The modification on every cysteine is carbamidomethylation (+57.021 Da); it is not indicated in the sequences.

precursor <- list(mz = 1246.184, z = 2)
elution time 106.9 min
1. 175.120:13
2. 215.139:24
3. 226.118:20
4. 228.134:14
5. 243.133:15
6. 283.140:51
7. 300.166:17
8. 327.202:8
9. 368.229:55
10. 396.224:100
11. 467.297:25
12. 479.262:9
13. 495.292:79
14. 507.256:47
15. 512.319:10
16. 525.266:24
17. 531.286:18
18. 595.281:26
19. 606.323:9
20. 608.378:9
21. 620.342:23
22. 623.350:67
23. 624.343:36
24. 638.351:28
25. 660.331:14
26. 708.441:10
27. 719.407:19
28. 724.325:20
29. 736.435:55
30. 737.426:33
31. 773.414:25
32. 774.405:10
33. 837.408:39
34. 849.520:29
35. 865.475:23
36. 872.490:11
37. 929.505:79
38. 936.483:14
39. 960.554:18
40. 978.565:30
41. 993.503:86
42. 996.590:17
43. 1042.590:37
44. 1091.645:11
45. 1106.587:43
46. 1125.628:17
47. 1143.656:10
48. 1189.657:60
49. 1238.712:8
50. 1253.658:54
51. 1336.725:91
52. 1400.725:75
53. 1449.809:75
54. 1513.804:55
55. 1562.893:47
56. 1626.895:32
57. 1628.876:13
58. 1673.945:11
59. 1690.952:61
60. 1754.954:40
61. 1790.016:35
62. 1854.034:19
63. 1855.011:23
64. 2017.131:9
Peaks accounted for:
ion	m/z
y1	175.120
a2	215.139
internal PAG	226.118
internal GGL	228.134
b2	243.133
internal PAGG	283.140
internal GGLV	327.202
internal PAGGL	396.224
internal PAGGLV	495.292
b6-H2O	507.256
b6	525.266
y5-CH4SO	531.286
y5	595.281
b7-H2O	620.342
b7	638.351
y6-CH4SO	660.331
b8-H2O	719.407
y6	724.325
b8	737.426
y7-CH4SO	773.414
y7	837.408
b9	865.475
y9-CH4SO	929.505
y8	936.483
b10-H2O	960.554
b10	978.565
y9	993.503
y10-CH4SO	1042.590
b11	1091.645
y10	1106.587
y11-CH4SO	1189.657
b12	1238.712
y11	1253.658
y12-CH4SO	1336.725
y12	1400.725
y13-CH4SO	1449.809
y13	1513.804
y14-CH4SO	1562.893
y14	1626.895
y15-CH4SO	1690.952
y15	1754.954
y16-CH4SO	1790.016
y16	1854.034
What it could be: {"EIPAGGLVQLLFFIGVLESSVM[+15.9949]R": 0.99}
PTMs: oxidation on M22
Share of listed intensity explained: 78%
Bonds covered: 15 of 22
Order not fixed by the main ion series: E1-I2, P3-G6, S19-M22

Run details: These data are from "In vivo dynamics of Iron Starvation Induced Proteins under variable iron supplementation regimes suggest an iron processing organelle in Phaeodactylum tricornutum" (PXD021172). The sample analysed here came from Phaeodactylum tricornutum. Sample details: material: cells. The proteins were cleaved with trypsin. MS used: Q Exactive Plus.